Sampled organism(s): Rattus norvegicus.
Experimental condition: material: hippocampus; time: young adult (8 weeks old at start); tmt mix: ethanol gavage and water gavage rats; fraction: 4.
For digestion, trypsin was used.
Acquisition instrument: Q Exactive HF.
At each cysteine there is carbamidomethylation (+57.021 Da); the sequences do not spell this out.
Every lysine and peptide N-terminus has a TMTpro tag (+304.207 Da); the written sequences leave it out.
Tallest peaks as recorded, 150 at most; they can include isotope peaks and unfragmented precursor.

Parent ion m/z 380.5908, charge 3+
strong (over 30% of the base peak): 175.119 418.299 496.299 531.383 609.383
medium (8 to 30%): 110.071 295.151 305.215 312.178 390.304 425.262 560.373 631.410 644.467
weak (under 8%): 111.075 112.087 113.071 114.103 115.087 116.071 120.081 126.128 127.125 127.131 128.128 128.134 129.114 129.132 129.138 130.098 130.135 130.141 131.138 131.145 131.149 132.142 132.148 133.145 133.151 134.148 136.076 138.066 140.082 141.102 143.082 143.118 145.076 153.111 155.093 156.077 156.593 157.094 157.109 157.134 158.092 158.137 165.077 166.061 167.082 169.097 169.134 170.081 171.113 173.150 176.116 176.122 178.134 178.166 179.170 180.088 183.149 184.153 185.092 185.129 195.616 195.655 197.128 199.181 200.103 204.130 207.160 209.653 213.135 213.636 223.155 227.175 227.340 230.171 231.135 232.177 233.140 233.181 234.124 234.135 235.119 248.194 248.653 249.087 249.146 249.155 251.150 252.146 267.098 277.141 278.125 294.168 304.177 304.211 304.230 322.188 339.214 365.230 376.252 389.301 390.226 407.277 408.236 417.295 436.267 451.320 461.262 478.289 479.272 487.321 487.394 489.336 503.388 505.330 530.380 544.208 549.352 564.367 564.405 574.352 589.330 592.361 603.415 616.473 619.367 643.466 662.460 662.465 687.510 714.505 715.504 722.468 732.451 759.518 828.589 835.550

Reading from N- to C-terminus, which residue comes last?
Arginine (R)

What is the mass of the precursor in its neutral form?
Take the m/z, subtract 1.00728, multiply what remains by 3, and you get 1138.751 Da.

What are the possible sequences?
LLLALHR 99%

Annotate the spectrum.
418.299 b1; 531.383 b2; 496.299 y4; 175.119 y1; 609.383 y5; 425.262 y3; 312.178 y2; 390.304 a1; 644.467 b3; 305.215 tag ion; 110.071 imm(H); 295.151 y2-NH3; 503.388 a2; 157.134 LA-CO internal; 592.361 y5-NH3; 715.504 b4; 479.272 y4-NH3; 213.135 y3^2; 131.138 reporter; 127.131 reporter; 132.148 reporter; 126.128 reporter; 133.145 reporter; 322.188 ALH internal; 156.593 y2^2; 131.145 reporter; 130.141 reporter; 127.125 reporter; 133.151 reporter; 130.135 reporter; 251.150 LH internal; 722.468 y6; 128.134 reporter; 134.148 reporter; 408.236 y3-NH3; 129.132 reporter; 132.142 reporter; 248.653 y4^2; 158.092 y1-NH3; 616.473 a3; 294.168 y2-H2O; 128.128 reporter; 185.129 LA internal; 129.138 reporter; 157.109 y1-H2O; 199.181 LL-CO internal; 223.155 LH-CO internal; 112.087 imm(R-NH3); 176.122 y1 13C; 249.155 y4^2 13C; 478.289 y4-H2O; 227.175 LL internal; 213.636 y3^2 13C; 111.075 imm(H) 13C; 687.510 a4; 157.094 y2^2 13C; 158.137 LA-CO internal 13C; 129.114 imm(R); 828.589 b5; 131.149 reporter

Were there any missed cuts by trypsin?
None were missed.

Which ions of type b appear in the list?
b1, b2, b3, b4 and b5.